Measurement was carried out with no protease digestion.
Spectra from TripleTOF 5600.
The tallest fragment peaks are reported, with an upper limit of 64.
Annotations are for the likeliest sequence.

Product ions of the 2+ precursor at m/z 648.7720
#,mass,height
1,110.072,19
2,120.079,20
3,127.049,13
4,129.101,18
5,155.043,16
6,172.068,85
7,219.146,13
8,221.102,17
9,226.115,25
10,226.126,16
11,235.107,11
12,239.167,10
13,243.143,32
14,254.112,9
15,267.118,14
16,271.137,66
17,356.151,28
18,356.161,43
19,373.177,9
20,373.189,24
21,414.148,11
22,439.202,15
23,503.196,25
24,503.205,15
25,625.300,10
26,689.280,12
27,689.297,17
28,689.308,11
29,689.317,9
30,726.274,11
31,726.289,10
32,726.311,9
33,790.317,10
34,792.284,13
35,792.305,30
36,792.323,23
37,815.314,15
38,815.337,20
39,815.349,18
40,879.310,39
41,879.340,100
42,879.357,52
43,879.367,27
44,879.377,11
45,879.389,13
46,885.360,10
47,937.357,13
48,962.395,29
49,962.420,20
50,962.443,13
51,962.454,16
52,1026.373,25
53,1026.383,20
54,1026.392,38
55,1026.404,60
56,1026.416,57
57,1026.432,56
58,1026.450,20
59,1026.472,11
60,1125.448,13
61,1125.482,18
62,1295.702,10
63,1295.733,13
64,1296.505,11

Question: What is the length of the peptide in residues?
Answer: It has 12 residues.

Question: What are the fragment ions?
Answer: immonium H 110.07, immonium F 120.08, b2-NH3 155.04, b2 172.07, a3 243.14, b3-NH3 254.11, b3 271.14, y3 356.16, int(M[Oxidation]HE) 414.15, y4-CH4SO 439.20, y4 503.20, y6-CH4SO 625.30, y6 689.30, y7 792.31, y8-CH4SO 815.34, y8 879.34, y9-CH4SO 962.42, y9 1026.40, y10 1125.48

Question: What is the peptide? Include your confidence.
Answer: GNVFSCSVM[Oxidation]HEA
Reliability: 99%

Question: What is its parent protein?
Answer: Immunoglobulin gamma-1 heavy chain (P0DOX5), residues 422 to 433; number of other genes with the same peptide: 3.

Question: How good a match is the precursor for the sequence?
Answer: Calculation gives m/z 648.7710, hence an error of +1.5 ppm.

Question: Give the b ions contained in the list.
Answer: b2 and b3.